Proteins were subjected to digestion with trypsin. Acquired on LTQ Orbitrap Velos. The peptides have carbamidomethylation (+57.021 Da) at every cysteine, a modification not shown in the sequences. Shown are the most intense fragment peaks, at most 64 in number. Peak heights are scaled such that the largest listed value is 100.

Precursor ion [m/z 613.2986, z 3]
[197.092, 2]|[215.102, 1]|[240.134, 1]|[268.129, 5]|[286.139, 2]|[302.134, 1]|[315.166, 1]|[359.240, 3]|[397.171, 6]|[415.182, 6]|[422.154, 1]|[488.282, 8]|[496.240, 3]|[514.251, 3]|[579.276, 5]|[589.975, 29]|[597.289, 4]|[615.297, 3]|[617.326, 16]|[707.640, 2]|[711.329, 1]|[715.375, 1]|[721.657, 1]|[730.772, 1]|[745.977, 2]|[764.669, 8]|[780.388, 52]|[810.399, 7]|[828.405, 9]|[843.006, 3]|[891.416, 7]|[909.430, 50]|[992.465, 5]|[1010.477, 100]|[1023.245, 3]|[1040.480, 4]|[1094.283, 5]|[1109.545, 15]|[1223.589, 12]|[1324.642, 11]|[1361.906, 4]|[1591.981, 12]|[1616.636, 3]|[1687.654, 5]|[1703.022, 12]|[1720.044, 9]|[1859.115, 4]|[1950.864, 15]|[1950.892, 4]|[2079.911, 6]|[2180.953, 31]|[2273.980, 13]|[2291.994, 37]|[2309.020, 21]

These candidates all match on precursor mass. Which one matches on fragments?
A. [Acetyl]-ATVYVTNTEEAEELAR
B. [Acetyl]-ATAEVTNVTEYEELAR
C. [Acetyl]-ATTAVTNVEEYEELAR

It is B, [Acetyl]-ATAEVTNVTEYEELAR.

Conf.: confident, 99%
Peak annotations:
359.240  y3
488.282  y4
617.326  y5
780.388  y6
909.430  y7
1010.477  y8
1109.545  y9
1223.589  y10
1324.642  y11
215.102  b2
286.139  b3
415.182  b4
514.251  b5
615.297  b6
828.405  b8
891.416  y7-H2O
992.465  y8-H2O
197.092  b2-H2O
268.129  b3-H2O
397.171  b4-H2O
496.240  b5-H2O
597.289  b6-H2O
711.329  b7-H2O
810.399  b8-H2O
1040.480  b10-H2O
302.134  internal TAE
315.166  internal VTN
422.154  internal EYE